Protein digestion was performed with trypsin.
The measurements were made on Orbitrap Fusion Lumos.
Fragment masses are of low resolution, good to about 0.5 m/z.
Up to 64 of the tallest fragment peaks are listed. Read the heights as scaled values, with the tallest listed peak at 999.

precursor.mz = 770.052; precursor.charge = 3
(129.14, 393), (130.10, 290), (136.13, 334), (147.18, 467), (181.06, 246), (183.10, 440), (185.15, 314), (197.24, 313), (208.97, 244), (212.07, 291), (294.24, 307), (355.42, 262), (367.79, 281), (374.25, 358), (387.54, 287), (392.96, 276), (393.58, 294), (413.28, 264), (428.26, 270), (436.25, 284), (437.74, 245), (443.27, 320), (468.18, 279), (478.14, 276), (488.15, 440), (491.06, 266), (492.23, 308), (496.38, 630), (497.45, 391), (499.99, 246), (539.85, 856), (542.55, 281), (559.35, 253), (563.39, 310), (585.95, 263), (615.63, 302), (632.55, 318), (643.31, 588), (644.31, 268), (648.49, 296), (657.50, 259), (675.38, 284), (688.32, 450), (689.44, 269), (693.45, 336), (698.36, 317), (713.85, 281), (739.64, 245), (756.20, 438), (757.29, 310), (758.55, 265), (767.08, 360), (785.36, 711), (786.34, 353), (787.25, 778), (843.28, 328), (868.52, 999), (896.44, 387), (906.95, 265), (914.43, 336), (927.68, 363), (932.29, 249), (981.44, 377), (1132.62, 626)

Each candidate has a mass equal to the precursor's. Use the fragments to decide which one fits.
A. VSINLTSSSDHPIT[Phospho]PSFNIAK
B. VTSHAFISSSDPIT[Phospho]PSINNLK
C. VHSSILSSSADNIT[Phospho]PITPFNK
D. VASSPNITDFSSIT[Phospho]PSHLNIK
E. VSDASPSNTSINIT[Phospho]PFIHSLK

Pick B, VTSHAFISSSDPIT[Phospho]PSINNLK. Count the b and y ions that match: 3 for A, 15 for B, 2 for C, 2 for D and 4 for E.

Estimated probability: 90%
Explained peaks:
mz,ion
129.14,y1-H2O
147.18,y1
374.25,y3
468.18,a5
478.14,b5-H2O
488.15,y4
496.38,b5
615.63,b12 2+
643.31,b6
644.31,b6 13C
688.32,y6
713.85,b14-H3PO4 2+
756.20,b7
785.36,y7
786.34,y7 13C
843.28,b8
868.52,y8-H3PO4
906.95,y16 2+
981.44,y9-H3PO4
1132.62,b11